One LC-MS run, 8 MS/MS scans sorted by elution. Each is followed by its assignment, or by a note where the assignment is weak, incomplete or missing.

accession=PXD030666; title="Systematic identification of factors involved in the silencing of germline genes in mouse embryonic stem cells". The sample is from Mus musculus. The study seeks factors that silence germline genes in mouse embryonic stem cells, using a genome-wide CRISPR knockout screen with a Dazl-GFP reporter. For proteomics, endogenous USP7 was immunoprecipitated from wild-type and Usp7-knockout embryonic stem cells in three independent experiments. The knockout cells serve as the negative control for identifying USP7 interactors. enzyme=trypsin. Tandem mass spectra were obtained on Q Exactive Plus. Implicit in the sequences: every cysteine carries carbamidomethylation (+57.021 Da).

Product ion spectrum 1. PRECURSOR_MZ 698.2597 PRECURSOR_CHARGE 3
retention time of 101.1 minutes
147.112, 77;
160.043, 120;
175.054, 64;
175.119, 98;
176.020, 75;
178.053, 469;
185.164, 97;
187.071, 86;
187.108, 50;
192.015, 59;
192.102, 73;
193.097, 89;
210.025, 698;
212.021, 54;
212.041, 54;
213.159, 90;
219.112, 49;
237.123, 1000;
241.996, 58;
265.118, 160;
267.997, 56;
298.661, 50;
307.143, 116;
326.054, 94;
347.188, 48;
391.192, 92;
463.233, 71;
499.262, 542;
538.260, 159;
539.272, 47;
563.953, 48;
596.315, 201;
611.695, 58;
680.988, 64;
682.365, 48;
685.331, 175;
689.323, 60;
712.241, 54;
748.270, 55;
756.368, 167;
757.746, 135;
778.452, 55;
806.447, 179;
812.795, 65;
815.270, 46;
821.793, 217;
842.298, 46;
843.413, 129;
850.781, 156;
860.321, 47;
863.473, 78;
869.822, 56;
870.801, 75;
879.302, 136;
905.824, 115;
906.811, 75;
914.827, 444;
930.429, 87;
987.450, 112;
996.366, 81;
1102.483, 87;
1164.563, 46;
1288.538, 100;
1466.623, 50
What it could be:
1. TYADYESVNECMEGVCK, carrying a potassium ion in place of a proton (+37.956 Da) at an undetermined site (prob. 40%)
Annotated peaks:
147.112, 77 [y1];
160.043, 120 [none];
175.054, 64 [none];
175.119, 98 [none];
176.020, 75 [none];
178.053, 469 [none];
185.164, 97 [none];
187.071, 86 [none];
187.108, 50 [none];
192.015, 59 [none];
192.102, 73 [none];
193.097, 89 [none];
210.025, 698 [none];
212.021, 54 [none];
212.041, 54 [none];
213.159, 90 [none];
219.112, 49 [none];
237.123, 1000 [a2];
241.996, 58 [none];
265.118, 160 [b2];
267.997, 56 [none];
298.661, 50 [none];
307.143, 116 [y2];
326.054, 94 [none];
347.188, 48 [none];
391.192, 92 [none];
463.233, 71 [y4];
499.262, 542 [none];
538.260, 159 [none];
539.272, 47 [none];
563.953, 48 [none];
596.315, 201 [none];
611.695, 58 [none];
680.988, 64 [none];
682.365, 48 [none];
685.331, 175 [none];
689.323, 60 [none];
712.241, 54 [none];
748.270, 55 [none];
756.368, 167 [none];
757.746, 135 [none];
778.452, 55 [none];
806.447, 179 [none];
812.795, 65 [y13-18^2];
815.270, 46 [none];
821.793, 217 [y13^2];
842.298, 46 [none];
843.413, 129 [none];
850.781, 156 [none];
860.321, 47 [none];
863.473, 78 [none];
869.822, 56 [none];
870.801, 75 [y14-17^2];
879.302, 136 [y14^2];
905.824, 115 [y15-18^2];
906.811, 75 [none];
914.827, 444 [y15^2];
930.429, 87 [none];
987.450, 112 [none];
996.366, 81 [y16^2];
1102.483, 87 [none];
1164.563, 46 [none];
1288.538, 100 [none];
1466.623, 50 [none]

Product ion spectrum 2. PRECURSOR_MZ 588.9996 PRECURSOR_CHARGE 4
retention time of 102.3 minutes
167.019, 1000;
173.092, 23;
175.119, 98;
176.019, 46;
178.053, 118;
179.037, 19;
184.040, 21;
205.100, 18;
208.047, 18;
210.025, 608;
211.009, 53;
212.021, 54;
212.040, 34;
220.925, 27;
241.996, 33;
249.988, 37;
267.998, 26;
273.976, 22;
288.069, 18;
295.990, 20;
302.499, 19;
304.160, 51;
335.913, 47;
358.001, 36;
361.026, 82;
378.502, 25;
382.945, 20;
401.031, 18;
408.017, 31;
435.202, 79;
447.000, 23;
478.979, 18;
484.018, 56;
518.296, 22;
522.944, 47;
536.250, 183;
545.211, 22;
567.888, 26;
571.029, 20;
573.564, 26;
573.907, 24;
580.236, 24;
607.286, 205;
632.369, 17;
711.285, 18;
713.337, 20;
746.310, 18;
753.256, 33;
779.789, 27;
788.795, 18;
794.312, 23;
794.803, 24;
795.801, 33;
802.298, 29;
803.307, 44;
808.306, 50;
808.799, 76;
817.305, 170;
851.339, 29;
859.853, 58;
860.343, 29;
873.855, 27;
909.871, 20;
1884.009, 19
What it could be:
1. KGWSESEQSEEFGGGIATMER plus a potassium ion in place of a proton (+37.956 Da), site not determined (prob. 40%)
Annotated peaks:
167.019, 1000 [none];
173.092, 23 [none];
175.119, 98 [y1];
176.019, 46 [none];
178.053, 118 [none];
179.037, 19 [none];
184.040, 21 [none];
205.100, 18 [none];
208.047, 18 [none];
210.025, 608 [none];
211.009, 53 [none];
212.021, 54 [none];
212.040, 34 [none];
220.925, 27 [none];
241.996, 33 [none];
249.988, 37 [none];
267.998, 26 [none];
273.976, 22 [none];
288.069, 18 [none];
295.990, 20 [none];
302.499, 19 [none];
304.160, 51 [y2];
335.913, 47 [none];
358.001, 36 [none];
361.026, 82 [none];
378.502, 25 [none];
382.945, 20 [none];
401.031, 18 [none];
408.017, 31 [none];
435.202, 79 [y3];
447.000, 23 [none];
478.979, 18 [none];
484.018, 56 [none];
518.296, 22 [none];
522.944, 47 [none];
536.250, 183 [y4];
545.211, 22 [none];
567.888, 26 [none];
571.029, 20 [none];
573.564, 26 [none];
573.907, 24 [none];
580.236, 24 [none];
607.286, 205 [y5];
632.369, 17 [none];
711.285, 18 [y13^2];
713.337, 20 [none];
746.310, 18 [none];
753.256, 33 [none];
779.789, 27 [b14-18^2];
788.795, 18 [b14^2];
794.312, 23 [none];
794.803, 24 [none];
795.801, 33 [none];
802.298, 29 [none];
803.307, 44 [none];
808.306, 50 [b15-18^2];
808.799, 76 [b15-17^2];
817.305, 170 [b15^2];
851.339, 29 [none];
859.853, 58 [none];
860.343, 29 [none];
873.855, 27 [b16^2];
909.871, 20 [none];
1884.009, 19 [none]

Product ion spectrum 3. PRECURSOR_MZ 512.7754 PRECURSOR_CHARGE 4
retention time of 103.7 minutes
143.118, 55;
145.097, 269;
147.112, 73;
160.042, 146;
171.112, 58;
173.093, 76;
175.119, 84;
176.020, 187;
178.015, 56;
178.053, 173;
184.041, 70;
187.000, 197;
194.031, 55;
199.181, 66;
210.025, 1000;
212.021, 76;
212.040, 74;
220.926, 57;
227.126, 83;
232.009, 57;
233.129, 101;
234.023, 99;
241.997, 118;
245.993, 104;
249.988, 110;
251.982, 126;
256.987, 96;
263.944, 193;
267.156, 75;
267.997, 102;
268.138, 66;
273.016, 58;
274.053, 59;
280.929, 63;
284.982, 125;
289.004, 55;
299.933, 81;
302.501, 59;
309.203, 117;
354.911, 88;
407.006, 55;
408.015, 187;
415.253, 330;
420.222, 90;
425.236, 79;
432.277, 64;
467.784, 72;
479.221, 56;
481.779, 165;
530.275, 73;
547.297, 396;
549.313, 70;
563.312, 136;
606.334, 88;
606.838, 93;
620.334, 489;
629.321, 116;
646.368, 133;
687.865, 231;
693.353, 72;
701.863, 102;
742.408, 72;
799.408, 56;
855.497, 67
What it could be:
1. RPGGRPEVIYNYVQRPF (prob. 90%)
Annotated peaks:
143.118, 55 [none];
145.097, 269 [none];
147.112, 73 [none];
160.042, 146 [none];
171.112, 58 [none];
173.093, 76 [none];
175.119, 84 [none];
176.020, 187 [none];
178.015, 56 [none];
178.053, 173 [none];
184.041, 70 [none];
187.000, 197 [none];
194.031, 55 [none];
199.181, 66 [none];
210.025, 1000 [none];
212.021, 76 [none];
212.040, 74 [none];
220.926, 57 [none];
227.126, 83 [none];
232.009, 57 [none];
233.129, 101 [none];
234.023, 99 [none];
241.997, 118 [none];
245.993, 104 [none];
249.988, 110 [none];
251.982, 126 [none];
256.987, 96 [none];
263.944, 193 [none];
267.156, 75 [none];
267.997, 102 [none];
268.138, 66 [none];
273.016, 58 [none];
274.053, 59 [none];
280.929, 63 [none];
284.982, 125 [none];
289.004, 55 [none];
299.933, 81 [none];
302.501, 59 [none];
309.203, 117 [none];
354.911, 88 [none];
407.006, 55 [none];
408.015, 187 [none];
415.253, 330 [none];
420.222, 90 [none];
425.236, 79 [b8^2];
432.277, 64 [none];
467.784, 72 [none];
479.221, 56 [none];
481.779, 165 [b9^2];
530.275, 73 [y4-17];
547.297, 396 [y4];
549.313, 70 [none];
563.312, 136 [b10^2];
606.334, 88 [none];
606.838, 93 [none];
620.334, 489 [b11^2];
629.321, 116 [none];
646.368, 133 [y5];
687.865, 231 [none];
693.353, 72 [b12-17^2];
701.863, 102 [b12^2];
742.408, 72 [none];
799.408, 56 [none];
855.497, 67 [none]

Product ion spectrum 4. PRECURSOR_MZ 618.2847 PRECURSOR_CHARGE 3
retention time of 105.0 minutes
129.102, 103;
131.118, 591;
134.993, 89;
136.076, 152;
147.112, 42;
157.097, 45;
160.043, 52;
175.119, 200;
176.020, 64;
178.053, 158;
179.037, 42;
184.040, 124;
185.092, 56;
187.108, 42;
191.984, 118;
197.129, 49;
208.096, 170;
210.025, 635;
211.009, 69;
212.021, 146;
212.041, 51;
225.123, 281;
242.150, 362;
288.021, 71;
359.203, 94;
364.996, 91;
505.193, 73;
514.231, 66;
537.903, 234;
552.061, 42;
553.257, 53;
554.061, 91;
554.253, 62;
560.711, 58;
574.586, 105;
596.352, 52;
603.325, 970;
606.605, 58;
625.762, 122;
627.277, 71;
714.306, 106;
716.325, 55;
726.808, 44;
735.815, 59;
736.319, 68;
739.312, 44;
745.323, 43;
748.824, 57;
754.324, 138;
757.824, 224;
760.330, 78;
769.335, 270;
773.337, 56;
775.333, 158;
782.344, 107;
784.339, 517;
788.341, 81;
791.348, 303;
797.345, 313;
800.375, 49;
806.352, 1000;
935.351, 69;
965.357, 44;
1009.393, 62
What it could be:
1. LQPSSSPETGLDPFPSR + a calcium ion in place of two protons (+37.947 Da) (site open) (prob. 40%)
Annotated peaks:
129.102, 103 [none];
131.118, 591 [none];
134.993, 89 [none];
136.076, 152 [none];
147.112, 42 [none];
157.097, 45 [none];
160.043, 52 [none];
175.119, 200 [y1];
176.020, 64 [none];
178.053, 158 [none];
179.037, 42 [none];
184.040, 124 [none];
185.092, 56 [none];
187.108, 42 [none];
191.984, 118 [none];
197.129, 49 [none];
208.096, 170 [none];
210.025, 635 [none];
211.009, 69 [none];
212.021, 146 [none];
212.041, 51 [none];
225.123, 281 [b2-17];
242.150, 362 [b2];
288.021, 71 [none];
359.203, 94 [y3];
364.996, 91 [none];
505.193, 73 [none];
514.231, 66 [none];
537.903, 234 [y15^3];
552.061, 42 [none];
553.257, 53 [none];
554.061, 91 [none];
554.253, 62 [none];
560.711, 58 [none];
574.586, 105 [none];
596.352, 52 [none];
603.325, 970 [y5];
606.605, 58 [none];
625.762, 122 [none];
627.277, 71 [y11^2];
714.306, 106 [y13^2];
716.325, 55 [none];
726.808, 44 [none];
735.815, 59 [none];
736.319, 68 [none];
739.312, 44 [none];
745.323, 43 [none];
748.824, 57 [y14-18^2];
754.324, 138 [none];
757.824, 224 [y14^2];
760.330, 78 [none];
769.335, 270 [none];
773.337, 56 [none];
775.333, 158 [none];
782.344, 107 [none];
784.339, 517 [none];
788.341, 81 [none];
791.348, 303 [none];
797.345, 313 [y15-18^2];
800.375, 49 [none];
806.352, 1000 [y15^2];
935.351, 69 [none];
965.357, 44 [none];
1009.393, 62 [none]

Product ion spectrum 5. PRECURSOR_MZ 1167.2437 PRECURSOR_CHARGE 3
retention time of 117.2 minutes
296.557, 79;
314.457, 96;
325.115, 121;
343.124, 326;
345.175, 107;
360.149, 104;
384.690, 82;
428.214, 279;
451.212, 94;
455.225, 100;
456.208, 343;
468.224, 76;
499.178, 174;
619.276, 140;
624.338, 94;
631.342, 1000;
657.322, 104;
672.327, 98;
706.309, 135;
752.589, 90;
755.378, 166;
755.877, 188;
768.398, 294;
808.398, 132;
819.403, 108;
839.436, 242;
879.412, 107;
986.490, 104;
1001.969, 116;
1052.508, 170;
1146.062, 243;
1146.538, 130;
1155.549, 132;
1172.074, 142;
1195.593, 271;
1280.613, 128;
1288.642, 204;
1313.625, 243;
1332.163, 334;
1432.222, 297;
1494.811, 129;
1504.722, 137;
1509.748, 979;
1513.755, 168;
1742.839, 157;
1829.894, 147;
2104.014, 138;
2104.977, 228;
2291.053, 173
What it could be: unassigned

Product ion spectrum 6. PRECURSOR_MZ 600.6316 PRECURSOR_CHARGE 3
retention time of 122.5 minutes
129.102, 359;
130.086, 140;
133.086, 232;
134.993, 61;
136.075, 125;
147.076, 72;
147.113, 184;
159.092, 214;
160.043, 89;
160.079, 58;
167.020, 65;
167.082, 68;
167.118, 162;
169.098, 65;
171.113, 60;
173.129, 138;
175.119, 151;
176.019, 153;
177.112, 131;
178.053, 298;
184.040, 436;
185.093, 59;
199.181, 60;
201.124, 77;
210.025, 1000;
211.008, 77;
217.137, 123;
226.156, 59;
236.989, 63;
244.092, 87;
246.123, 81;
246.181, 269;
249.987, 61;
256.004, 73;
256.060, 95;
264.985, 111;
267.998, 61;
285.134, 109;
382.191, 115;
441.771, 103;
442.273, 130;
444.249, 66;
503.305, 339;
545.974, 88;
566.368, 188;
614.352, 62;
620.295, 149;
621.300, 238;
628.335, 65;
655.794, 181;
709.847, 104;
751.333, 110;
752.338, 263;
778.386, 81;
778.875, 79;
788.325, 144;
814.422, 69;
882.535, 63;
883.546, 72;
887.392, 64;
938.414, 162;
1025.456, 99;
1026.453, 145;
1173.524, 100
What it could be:
1. MLHFLTAVVGSTCDVK + a sodium ion in place of a proton (+21.982 Da) (site open) (prob. 40%)
Annotated peaks:
129.102, 359 [y1-18];
130.086, 140 [y1-17];
133.086, 232 [none];
134.993, 61 [none];
136.075, 125 [none];
147.076, 72 [none];
147.113, 184 [y1];
159.092, 214 [none];
160.043, 89 [none];
160.079, 58 [none];
167.020, 65 [none];
167.082, 68 [none];
167.118, 162 [none];
169.098, 65 [none];
171.113, 60 [none];
173.129, 138 [none];
175.119, 151 [none];
176.019, 153 [none];
177.112, 131 [none];
178.053, 298 [none];
184.040, 436 [none];
185.093, 59 [none];
199.181, 60 [none];
201.124, 77 [none];
210.025, 1000 [none];
211.008, 77 [none];
217.137, 123 [a2];
226.156, 59 [none];
236.989, 63 [none];
244.092, 87 [none];
246.123, 81 [none];
246.181, 269 [y2];
249.987, 61 [none];
256.004, 73 [none];
256.060, 95 [none];
264.985, 111 [none];
267.998, 61 [none];
285.134, 109 [none];
382.191, 115 [b3];
441.771, 103 [none];
442.273, 130 [none];
444.249, 66 [none];
503.305, 339 [none];
545.974, 88 [none];
566.368, 188 [none];
614.352, 62 [none];
620.295, 149 [none];
621.300, 238 [none];
628.335, 65 [none];
655.794, 181 [none];
709.847, 104 [y13^2];
751.333, 110 [none];
752.338, 263 [none];
778.386, 81 [y14^2];
778.875, 79 [none];
788.325, 144 [y7];
814.422, 69 [b7];
882.535, 63 [none];
883.546, 72 [none];
887.392, 64 [y8];
938.414, 162 [none];
1025.456, 99 [none];
1026.453, 145 [none];
1173.524, 100 [none]

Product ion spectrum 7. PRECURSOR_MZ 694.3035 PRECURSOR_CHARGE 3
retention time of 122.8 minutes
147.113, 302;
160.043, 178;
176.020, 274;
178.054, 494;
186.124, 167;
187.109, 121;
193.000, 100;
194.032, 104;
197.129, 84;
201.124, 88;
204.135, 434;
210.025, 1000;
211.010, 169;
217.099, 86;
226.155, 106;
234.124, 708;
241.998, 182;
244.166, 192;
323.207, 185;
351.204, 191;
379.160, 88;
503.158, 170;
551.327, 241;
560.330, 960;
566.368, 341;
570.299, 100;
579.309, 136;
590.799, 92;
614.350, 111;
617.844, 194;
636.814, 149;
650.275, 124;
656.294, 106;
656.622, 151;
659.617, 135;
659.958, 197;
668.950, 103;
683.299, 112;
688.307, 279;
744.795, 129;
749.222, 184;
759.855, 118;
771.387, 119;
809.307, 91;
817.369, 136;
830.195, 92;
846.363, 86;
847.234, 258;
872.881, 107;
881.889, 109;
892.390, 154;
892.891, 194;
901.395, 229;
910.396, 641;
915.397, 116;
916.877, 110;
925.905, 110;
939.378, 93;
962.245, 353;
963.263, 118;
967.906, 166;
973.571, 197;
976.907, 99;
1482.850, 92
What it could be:
1. NFGEDMDDERLKELFGK plus a calcium ion in place of two protons (+37.947 Da), site not determined (prob. 90%)
Annotated peaks:
147.113, 302 [y1];
160.043, 178 [none];
176.020, 274 [none];
178.054, 494 [none];
186.124, 167 [y2-18];
187.109, 121 [y2-17];
193.000, 100 [none];
194.032, 104 [none];
197.129, 84 [none];
201.124, 88 [none];
204.135, 434 [y2];
210.025, 1000 [none];
211.010, 169 [none];
217.099, 86 [none];
226.155, 106 [none];
234.124, 708 [a2];
241.998, 182 [none];
244.166, 192 [none];
323.207, 185 [none];
351.204, 191 [y3];
379.160, 88 [none];
503.158, 170 [none];
551.327, 241 [y9-18^2];
560.330, 960 [y9^2];
566.368, 341 [none];
570.299, 100 [none];
579.309, 136 [none];
590.799, 92 [none];
614.350, 111 [none];
617.844, 194 [y10^2];
636.814, 149 [none];
650.275, 124 [none];
656.294, 106 [y16^3];
656.622, 151 [none];
659.617, 135 [none];
659.958, 197 [none];
668.950, 103 [none];
683.299, 112 [none];
688.307, 279 [parent-18^3];
744.795, 129 [b12^2];
749.222, 184 [none];
759.855, 118 [y12^2];
771.387, 119 [none];
809.307, 91 [b13^2];
817.369, 136 [y13^2];
830.195, 92 [b7-17];
846.363, 86 [none];
847.234, 258 [b7];
872.881, 107 [y14-18^2];
881.889, 109 [y14^2];
892.390, 154 [none];
892.891, 194 [none];
901.395, 229 [y15-18^2];
910.396, 641 [y15^2];
915.397, 116 [none];
916.877, 110 [none];
925.905, 110 [none];
939.378, 93 [b15^2];
962.245, 353 [b8];
963.263, 118 [none];
967.906, 166 [b16^2];
973.571, 197 [y8-17];
976.907, 99 [none];
1482.850, 92 [none]

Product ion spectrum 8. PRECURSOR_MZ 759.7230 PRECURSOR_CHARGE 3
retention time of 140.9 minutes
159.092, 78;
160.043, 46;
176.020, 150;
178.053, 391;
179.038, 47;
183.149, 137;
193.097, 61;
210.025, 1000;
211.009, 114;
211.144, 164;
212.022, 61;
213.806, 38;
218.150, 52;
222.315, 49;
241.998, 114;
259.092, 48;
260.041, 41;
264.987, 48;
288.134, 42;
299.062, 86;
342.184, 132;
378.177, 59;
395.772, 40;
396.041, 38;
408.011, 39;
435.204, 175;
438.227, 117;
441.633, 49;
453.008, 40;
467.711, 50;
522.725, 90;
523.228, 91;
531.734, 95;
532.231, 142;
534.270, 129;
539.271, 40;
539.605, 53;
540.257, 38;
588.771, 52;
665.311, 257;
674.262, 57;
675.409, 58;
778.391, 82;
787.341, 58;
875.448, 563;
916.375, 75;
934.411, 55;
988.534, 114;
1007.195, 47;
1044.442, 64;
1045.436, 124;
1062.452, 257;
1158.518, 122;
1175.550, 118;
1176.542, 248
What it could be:
1. QFDHYLEELILPIMVGCAK via the M+1 peak (prob. 99%)
Annotated peaks:
159.092, 78 [none];
160.043, 46 [none];
176.020, 150 [none];
178.053, 391 [none];
179.038, 47 [none];
183.149, 137 [none];
193.097, 61 [none];
210.025, 1000 [none];
211.009, 114 [none];
211.144, 164 [none];
212.022, 61 [none];
213.806, 38 [none];
218.150, 52 [y2];
222.315, 49 [none];
241.998, 114 [none];
259.092, 48 [none];
260.041, 41 [none];
264.987, 48 [none];
288.134, 42 [none];
299.062, 86 [none];
342.184, 132 [int. PIM];
378.177, 59 [y3];
395.772, 40 [none];
396.041, 38 [none];
408.011, 39 [none];
435.204, 175 [y4];
438.227, 117 [y8^2];
441.633, 49 [none];
453.008, 40 [none];
467.711, 50 [none];
522.725, 90 [b8-18^2];
523.228, 91 [b8-18^2+i];
531.734, 95 [b8^2];
532.231, 142 [b8^2+i];
534.270, 129 [y5];
539.271, 40 [none];
539.605, 53 [none];
540.257, 38 [none];
588.771, 52 [none];
665.311, 257 [y6];
674.262, 57 [b5-17];
675.409, 58 [none];
778.391, 82 [y7];
787.341, 58 [b6-17];
875.448, 563 [y8];
916.375, 75 [b7-17];
934.411, 55 [none];
988.534, 114 [y9];
1007.195, 47 [none];
1044.442, 64 [b8-18];
1045.436, 124 [b8-17];
1062.452, 257 [b8];
1158.518, 122 [b9-17];
1175.550, 118 [b9];
1176.542, 248 [none]